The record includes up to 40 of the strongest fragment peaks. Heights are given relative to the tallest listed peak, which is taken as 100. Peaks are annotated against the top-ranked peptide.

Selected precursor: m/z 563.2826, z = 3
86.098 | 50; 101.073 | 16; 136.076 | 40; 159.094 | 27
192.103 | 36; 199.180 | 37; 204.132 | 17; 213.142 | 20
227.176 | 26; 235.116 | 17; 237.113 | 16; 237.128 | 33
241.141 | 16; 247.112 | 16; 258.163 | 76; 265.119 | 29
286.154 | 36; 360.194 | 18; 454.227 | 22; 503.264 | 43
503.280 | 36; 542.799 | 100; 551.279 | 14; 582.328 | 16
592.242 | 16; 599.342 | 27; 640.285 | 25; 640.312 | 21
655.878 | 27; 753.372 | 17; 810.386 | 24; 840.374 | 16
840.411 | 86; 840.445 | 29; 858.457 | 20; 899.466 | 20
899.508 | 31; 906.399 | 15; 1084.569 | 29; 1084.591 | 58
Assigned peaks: {"y6+": 753.372, "y9+": 1084.569, "y9++": 542.799, "b2+": 227.176, "b11++": 640.312, "a2+": 199.180, "imm. L/I": 86.098}
Candidates, best first:
  LLMDMALFMGRSFR	fairly high, 90%
Chemical formula: C75H122N20O18S3
Calculated mass: 1686.8408 Da
Error: -8.8 ppm
Matched intensity: 23%
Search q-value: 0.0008
Protein: Nuclear pore complex protein Nup98-Nup96 (NUP98, P52948)
Neutral mass: 1686.826 Da

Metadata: Sample origin: Homo sapiens. Tryptic peptides from 4 µg cell lysate, injected onto 2 m monolithic silica C18 capillary column (100 µm i.d.), 8 h gradient at 500 nL/min, TripleTOF 5600. Experimental condition: material: induced pluripotent stem cells; strain: 32R1-P32. The protease used was trypsin. The experiment used TripleTOF 5600 as its mass spectrometer.